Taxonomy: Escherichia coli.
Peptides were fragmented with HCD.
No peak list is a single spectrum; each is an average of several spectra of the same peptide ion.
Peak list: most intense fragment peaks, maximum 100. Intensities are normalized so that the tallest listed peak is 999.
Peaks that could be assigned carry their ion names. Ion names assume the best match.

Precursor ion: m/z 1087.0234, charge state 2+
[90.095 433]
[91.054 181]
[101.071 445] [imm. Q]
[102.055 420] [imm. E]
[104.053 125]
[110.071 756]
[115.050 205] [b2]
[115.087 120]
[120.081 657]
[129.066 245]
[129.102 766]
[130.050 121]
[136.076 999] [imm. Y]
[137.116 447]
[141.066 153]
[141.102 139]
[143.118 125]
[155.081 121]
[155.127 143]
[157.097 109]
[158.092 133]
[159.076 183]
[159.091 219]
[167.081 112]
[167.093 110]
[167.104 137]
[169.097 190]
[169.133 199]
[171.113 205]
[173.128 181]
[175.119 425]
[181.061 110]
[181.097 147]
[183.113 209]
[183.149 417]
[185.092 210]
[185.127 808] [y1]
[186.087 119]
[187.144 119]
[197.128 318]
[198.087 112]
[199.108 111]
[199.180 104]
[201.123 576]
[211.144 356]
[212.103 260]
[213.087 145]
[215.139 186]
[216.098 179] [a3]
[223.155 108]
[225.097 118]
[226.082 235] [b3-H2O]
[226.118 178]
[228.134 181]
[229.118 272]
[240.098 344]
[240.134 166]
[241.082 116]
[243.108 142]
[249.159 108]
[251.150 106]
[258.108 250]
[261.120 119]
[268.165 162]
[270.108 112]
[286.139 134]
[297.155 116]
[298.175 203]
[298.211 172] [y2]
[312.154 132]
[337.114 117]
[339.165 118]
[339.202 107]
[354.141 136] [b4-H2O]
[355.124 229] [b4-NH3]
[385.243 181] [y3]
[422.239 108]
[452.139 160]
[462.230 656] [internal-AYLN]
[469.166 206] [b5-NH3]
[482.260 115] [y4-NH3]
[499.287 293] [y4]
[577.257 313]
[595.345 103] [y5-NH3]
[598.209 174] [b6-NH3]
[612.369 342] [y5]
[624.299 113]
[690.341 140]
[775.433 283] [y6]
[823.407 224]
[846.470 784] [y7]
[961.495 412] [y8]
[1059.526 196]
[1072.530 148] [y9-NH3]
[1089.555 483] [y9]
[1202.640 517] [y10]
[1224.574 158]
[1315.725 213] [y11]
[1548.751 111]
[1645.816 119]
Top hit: GGEQNEDQLLQDAYLNSLR(+10) (98%)
PTMs: a heavy SILAC label on R19
Molecular formula: C84[13C]6H143N23[15N]4O35
Calculated monoisotopic mass: 2172.0323 Da
Bonds covered: 12 of 18
Protein match: O-acetyl-ADP-ribose deacetylase (ymdB, P0A8D6)
Residues: 88-106